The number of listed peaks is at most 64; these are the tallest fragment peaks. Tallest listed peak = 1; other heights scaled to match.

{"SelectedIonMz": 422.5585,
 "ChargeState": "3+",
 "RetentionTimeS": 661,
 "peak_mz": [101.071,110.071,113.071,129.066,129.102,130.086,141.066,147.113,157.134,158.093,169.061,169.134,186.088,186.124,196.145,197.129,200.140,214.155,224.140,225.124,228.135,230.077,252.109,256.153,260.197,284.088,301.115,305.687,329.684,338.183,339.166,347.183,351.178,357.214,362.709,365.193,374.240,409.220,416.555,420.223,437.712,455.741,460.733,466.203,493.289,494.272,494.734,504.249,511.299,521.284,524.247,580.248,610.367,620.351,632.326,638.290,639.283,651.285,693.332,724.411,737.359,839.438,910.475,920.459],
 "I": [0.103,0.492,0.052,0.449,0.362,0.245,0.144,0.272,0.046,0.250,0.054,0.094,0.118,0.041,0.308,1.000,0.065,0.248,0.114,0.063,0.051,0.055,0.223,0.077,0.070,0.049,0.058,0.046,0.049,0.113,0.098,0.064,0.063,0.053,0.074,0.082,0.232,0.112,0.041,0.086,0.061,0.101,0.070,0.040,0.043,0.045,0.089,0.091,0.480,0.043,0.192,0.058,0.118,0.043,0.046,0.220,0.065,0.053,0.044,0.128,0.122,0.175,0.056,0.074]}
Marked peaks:
m/z 101.071: a1
m/z 110.071: imm(H)
m/z 129.102: y1-H2O
m/z 130.086: y1-NH3
m/z 147.113: y1
m/z 158.093: int NA-CO
m/z 186.088: int NA
m/z 200.140: int IN-CO
m/z 214.155: a2
m/z 224.140: b2-H2O
m/z 225.124: b2-NH3
m/z 228.135: int IN
m/z 230.077: int DN
m/z 252.109: int HN
m/z 256.153: y4(2+)
m/z 260.197: y2
m/z 301.115: int NAD
m/z 305.687: y5(2+)
m/z 338.183: b3-H2O
m/z 339.166: b3-NH3
m/z 351.178: int NVH
m/z 357.214: y3-NH3
m/z 362.709: y6(2+)
m/z 365.193: int HNL
m/z 374.240: y3
m/z 409.220: b4-H2O
m/z 416.555: precursor-H2O(3+)
m/z 420.223: y7(2+)
m/z 437.712: b8-H2O(2+)
m/z 455.741: y8(2+)
m/z 466.203: int DNVH
m/z 493.289: y4-H2O
m/z 494.272: y4-NH3
m/z 494.734: b9-H2O(2+)
m/z 504.249: y9-NH3(2+)
m/z 511.299: y4
m/z 524.247: b5-H2O
m/z 610.367: y5
m/z 638.290: b6-H2O
m/z 724.411: y6
m/z 737.359: b7-H2O
m/z 839.438: y7
m/z 910.475: y8
Candidates, best first:
- QINADNVHNLK (almost certain, 99%)
Modifications: none | Formula: C53H88N18O18 | Calculated monoisotopic mass: 1264.6524 Da | Mass error: +1.0 ppm | Order not shown by the fragments: Q1-N3

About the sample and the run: Proteins were cut into peptides with trypsin. Method used for fragmentation: HCD.